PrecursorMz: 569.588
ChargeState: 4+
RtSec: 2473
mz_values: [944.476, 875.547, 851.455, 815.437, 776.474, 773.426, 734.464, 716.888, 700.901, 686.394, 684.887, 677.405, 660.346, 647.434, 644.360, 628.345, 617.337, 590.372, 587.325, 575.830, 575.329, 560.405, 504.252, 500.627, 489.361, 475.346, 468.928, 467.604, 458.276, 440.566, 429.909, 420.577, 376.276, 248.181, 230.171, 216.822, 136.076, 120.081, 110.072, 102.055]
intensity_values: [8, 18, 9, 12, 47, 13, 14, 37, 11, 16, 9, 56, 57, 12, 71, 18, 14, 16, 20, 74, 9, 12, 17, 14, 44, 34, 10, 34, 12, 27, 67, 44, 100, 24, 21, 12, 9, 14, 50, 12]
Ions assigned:
376.276  y1 +K[+229.1629]
475.346  y2 +V
590.372  y3 +D
677.405  y4 +S
776.474  y5 +V
875.547  y6 +V
575.830  b6++
644.360  b7++ +H
429.909  b7+++
700.901  b8++ +L
467.604  b8+++
500.627  b9+++ +V
110.072  imm H
120.081  imm F
230.171  tag ion
ID: [+229.1629]-FSVDK[+229.1629]DHLVVSDVK[+229.1629]
Confidence in the match: 0.99
PTMs: a TMT 6/10/11-plex tag on the N-terminus, a TMT 6/10/11-plex tag on K5 and a TMT 6/10/11-plex tag on K14 | Explained intensity: 57% | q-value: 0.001 | Precursor neutral mass: 2274.323 Da | Order not fixed by the main ion series: F1-D6
Further peaks fit a co-eluting peptide: [+229.1629]-IDEVEEM[+15.9949]LTNNR (3+, m/z 569.95): y4 504.252, b3 587.325, y5 617.337, b4 686.394, b5 815.437, b6 944.476

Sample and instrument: Species: Rattus norvegicus. Sample conditions: material: adenohypophysis; multiplexed conditions: negative control and GnRH (gonadorelin) treated. The peptides come from proteins digested with trypsin. The instrument in this experiment was Q Exactive HF; ions were fragmented by HCD.